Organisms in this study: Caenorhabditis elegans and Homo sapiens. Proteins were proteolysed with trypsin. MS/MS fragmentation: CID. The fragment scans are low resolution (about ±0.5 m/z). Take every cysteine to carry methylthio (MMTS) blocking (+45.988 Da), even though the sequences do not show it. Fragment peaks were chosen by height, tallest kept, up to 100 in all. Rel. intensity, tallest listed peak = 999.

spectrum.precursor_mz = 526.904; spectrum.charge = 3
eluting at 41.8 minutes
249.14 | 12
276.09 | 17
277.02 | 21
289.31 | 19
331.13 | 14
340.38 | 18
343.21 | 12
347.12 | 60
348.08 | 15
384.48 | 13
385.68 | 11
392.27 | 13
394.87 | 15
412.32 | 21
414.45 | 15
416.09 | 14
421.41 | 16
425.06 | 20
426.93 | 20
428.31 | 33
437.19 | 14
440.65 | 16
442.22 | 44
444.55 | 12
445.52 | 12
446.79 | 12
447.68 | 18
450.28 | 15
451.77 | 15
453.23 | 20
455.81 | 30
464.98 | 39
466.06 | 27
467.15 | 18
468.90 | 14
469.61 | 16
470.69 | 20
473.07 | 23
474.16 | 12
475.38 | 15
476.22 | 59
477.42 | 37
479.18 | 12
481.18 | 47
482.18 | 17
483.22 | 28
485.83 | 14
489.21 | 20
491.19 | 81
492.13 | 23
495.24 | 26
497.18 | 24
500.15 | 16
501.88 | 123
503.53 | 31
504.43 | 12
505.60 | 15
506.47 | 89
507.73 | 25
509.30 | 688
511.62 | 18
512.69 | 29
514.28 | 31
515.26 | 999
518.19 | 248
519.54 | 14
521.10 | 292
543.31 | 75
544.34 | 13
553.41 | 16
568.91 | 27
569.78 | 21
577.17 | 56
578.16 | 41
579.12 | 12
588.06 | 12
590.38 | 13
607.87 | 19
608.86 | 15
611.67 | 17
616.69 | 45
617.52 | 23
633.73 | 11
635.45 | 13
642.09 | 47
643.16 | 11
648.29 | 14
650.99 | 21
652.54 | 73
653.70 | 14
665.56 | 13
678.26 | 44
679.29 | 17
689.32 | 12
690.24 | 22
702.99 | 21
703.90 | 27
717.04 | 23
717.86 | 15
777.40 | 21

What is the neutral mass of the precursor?
1577.690 Da = 3 × (m/z − 1.00728).

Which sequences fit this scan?
- KCFPESYTTEATR - firm, 99%

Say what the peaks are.
y3+	347.12
y4+	476.22
b8++	501.88
p-H2O+++	521.10
y5+	577.17
y6+	678.26
y6+ M+1	679.29

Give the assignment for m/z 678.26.
The m/z 678.26 peak is y6+, meaning the last 6 residues (TTEATR), charge 1+.

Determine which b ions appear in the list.
b8.

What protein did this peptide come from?
Bleomycin hydrolase (BLMH, Q13867, Homo sapiens), residues 163 to 175.

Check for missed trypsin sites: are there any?
The missed-cleavage count is 1, with no cut after K1.